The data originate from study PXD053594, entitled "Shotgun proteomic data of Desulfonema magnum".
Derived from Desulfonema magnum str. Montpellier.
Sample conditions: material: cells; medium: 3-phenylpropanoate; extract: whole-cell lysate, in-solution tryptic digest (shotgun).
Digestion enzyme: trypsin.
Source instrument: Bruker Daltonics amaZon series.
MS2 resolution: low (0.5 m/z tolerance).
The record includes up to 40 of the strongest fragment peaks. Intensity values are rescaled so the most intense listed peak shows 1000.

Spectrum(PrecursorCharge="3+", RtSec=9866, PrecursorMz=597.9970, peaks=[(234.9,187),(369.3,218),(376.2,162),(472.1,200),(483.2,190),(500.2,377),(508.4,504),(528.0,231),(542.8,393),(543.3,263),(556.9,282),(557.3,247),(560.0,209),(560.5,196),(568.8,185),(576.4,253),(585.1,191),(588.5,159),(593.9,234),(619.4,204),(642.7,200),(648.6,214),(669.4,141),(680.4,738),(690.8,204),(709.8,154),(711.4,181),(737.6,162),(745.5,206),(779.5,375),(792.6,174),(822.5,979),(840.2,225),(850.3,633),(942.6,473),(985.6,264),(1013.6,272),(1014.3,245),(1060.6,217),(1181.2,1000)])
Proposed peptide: LPFEHLIYVGDFLTK (almost certain)
Modifications: none; Molecular formula: C88H130N18O22; Calculated monoisotopic mass: 1790.9607 Da; Mass error: +4.7 ppm; Matched intensity: 34%; Protein: Tetrapyrrole methylase (dnm_086570, A0A975BWU9); Measured neutral mass: 1790.969 Da
Assigned peaks: 369.3 (b6^2); 472.1 (y8^2); 508.4 (y4); 528.0 (y13^3 or y9^2); 556.9 (b9^2); 560.5 (y14^3); 585.1 (y10^2); 642.7 (b11^2); 680.4 (y6); 779.5 (y7); 840.2 (y14^2); 942.6 (y8); 1013.6 (b8)